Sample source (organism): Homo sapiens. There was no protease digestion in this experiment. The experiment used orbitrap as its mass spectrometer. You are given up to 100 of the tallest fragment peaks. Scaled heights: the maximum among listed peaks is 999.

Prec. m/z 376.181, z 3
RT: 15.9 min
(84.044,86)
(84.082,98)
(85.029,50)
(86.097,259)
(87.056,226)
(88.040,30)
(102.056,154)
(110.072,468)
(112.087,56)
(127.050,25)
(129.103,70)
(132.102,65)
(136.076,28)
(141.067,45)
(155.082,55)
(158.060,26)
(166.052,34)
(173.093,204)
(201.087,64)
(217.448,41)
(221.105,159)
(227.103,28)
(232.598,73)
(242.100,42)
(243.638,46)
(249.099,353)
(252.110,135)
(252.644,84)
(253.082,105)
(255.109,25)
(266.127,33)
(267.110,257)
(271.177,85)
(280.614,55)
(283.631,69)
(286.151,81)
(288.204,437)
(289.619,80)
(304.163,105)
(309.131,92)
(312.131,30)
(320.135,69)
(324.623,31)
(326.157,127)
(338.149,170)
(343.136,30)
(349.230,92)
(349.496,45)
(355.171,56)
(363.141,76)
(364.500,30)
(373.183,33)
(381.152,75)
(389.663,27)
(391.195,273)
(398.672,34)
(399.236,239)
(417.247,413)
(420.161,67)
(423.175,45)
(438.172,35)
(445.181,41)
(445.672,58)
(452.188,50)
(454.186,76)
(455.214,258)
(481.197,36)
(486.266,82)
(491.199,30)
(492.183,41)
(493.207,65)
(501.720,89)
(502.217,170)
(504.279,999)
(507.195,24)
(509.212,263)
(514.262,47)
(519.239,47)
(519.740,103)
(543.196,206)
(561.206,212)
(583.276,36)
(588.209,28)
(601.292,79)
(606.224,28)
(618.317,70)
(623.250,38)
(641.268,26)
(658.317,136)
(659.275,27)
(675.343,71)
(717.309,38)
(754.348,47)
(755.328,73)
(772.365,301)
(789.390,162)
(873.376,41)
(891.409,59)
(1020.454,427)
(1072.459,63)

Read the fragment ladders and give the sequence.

Since the precursor at m/z 376.181 has charge 3+, its neutral mass is 1125.521 Da.

y series, reading in from the C-terminus, initial value water plus a proton (19.018):
y1 132.102: +113.084 = L/I
y2 288.204: +156.102 = R
y3 417.247: +129.043 = E
y4 504.279: +87.032 = S
y5 618.317: +114.038 = N
y6 675.343: +57.026 = G
y7 789.390: +114.047 = N
The gap from the last y ion to the whole peptide (MH+) is 337.14, which corresponds to a stretch of undetermined residues

b series read N-terminus first; origin at a proton (1.007):
b2 201.087: +200.080 = a gap that fits A + E, or C + P (order open)
b3 338.149: +137.062 = H
b4 452.188: +114.039 = N
b5 509.212: +57.024 = G
b6 623.250: +114.038 = N

What the steps support is <gap 200.080>HNGNSERL; they leave the rest open. I and L are not distinguished.

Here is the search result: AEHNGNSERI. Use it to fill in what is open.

200.080 = AE (calculated 200.080)
Whole peptide: calculated 1125.516 Da, measured 1125.521.

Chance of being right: 99%
Ions assigned: 132.102: y1; 288.204: y2; 417.247: y3; 504.279: y4; 252.644: y4++; 618.317: y5; 675.343: y6; 789.390: y7; 201.087: b2; 338.149: b3; 452.188: b4; 509.212: b5; 255.109: b5++; 623.250: b6; 312.131: b6++; 420.161: b8++; 271.177: y2-NH3; 399.236: y3-H2O; 486.266: y4-H2O; 243.638: y4-H2O++; 601.292: y5-NH3; 658.317: y6-NH3; 772.365: y7-NH3; 455.214: y8-NH3++; 519.239: y9-H2O++; 519.740: y9-NH3++; 320.135: b3-H2O; 491.199: b5-H2O; 492.183: b5-NH3; 606.224: b6-NH3; 173.093: a2; 249.099: int EH-H2O; 252.110: int HN; 267.110: int EH; 286.151: int ER; 309.131: int HNG; 355.171: int SER-H2O; 363.141: int EHN-H2O; 373.183: int SER; 381.152: int EHN; 423.175: int HNGN; 438.172: int EHNG; 84.044: immonium E-H2O; 86.097: immonium L/I; 87.056: immonium N; 102.056: immonium E; 110.072: immonium H; 112.087: immonium R-NH3